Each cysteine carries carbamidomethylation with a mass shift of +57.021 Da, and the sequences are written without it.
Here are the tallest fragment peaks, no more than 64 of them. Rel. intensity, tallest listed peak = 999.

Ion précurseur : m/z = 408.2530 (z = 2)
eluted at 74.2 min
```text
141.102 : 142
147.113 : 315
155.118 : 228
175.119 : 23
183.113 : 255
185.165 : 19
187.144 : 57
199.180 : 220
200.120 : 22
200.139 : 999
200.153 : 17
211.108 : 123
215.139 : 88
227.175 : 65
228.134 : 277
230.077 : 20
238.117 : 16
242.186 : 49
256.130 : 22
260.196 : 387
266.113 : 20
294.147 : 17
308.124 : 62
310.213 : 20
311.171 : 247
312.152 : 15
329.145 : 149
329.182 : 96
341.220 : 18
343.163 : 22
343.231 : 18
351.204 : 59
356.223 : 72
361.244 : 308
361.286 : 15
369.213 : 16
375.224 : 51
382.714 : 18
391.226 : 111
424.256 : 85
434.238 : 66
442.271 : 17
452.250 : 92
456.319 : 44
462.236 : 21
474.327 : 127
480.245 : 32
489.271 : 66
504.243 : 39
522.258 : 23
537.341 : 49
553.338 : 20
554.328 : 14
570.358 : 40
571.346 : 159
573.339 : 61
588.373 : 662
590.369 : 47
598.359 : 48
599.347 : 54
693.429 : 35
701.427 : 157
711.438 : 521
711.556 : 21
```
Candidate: NINLTLK
Confidence in the match: high, 99%
Close rivals: none close
Elemental formula: C36H66N10O11 | Precursor error: +0.2 ppm | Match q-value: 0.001 | Protein: Fumarate reductase (AZI86_06740, A0A150WRA5) | Taxon: Bdellovibrio bacteriovorus
Assigned peaks:
```text
141.102 : 142 <?>
147.113 : 315 <y1+>
155.118 : 228 <?>
175.119 : 23 <?>
183.113 : 255 <?>
185.165 : 19 <?>
187.144 : 57 <int(LT-CO)>
199.180 : 220 <?>
200.120 : 22 <?>
200.139 : 999 <a2+>
200.153 : 17 <?>
211.108 : 123 <b2-NH3+>
215.139 : 88 <int(LT)>
227.175 : 65 <?>
228.134 : 277 <b2+>
230.077 : 20 <?>
238.117 : 16 <?>
242.186 : 49 <y2-H2O+>
256.130 : 22 <?>
260.196 : 387 <y2+>
266.113 : 20 <?>
294.147 : 17 <?>
308.124 : 62 <?>
310.213 : 20 <?>
311.171 : 247 <int(NLT-H2O)>
312.152 : 15 <?>
329.145 : 149 <?>
329.182 : 96 <int(NLT)>
341.220 : 18 <int(INL)>
343.163 : 22 <?>
343.231 : 18 <y3-H2O+>
351.204 : 59 <?>
356.223 : 72 <?>
361.244 : 308 <y3+>
361.286 : 15 <?>
369.213 : 16 <?>
375.224 : 51 <?>
382.714 : 18 <?>
391.226 : 111 <?>
424.256 : 85 <?>
434.238 : 66 <?>
442.271 : 17 <?>
452.250 : 92 <?>
456.319 : 44 <y4-H2O+>
462.236 : 21 <?>
474.327 : 127 <y4+>
480.245 : 32 <?>
489.271 : 66 <?>
504.243 : 39 <?>
522.258 : 23 <?>
537.341 : 49 <?>
553.338 : 20 <?>
554.328 : 14 <?>
570.358 : 40 <y5-H2O+>
571.346 : 159 <y5-NH3+>
573.339 : 61 <?>
588.373 : 662 <y5+>
590.369 : 47 <?>
598.359 : 48 <?>
599.347 : 54 <?>
693.429 : 35 <?>
701.427 : 157 <?>
711.438 : 521 <?>
711.556 : 21 <?>
```

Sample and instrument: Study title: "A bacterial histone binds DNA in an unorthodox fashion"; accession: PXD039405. Whole cell extracts or sucrose-gradient fractions digested with LysC/trypsin (iST PreOmics kit); nano-LC C18 with DMSO/formic acid gradients; data-dependent positive mode on Q Exactive (HCD) or LTQ Orbitrap Velos (CID); MaxQuant label-free quantification. Sample conditions: organism: Bdellovibrio bacteriovorus; material: cells; extract: whole cell extract; method: Q Exactive, HCD, 120 min gradient. Proteins were proteolysed with trypsin. Fragment ions were generated by HCD.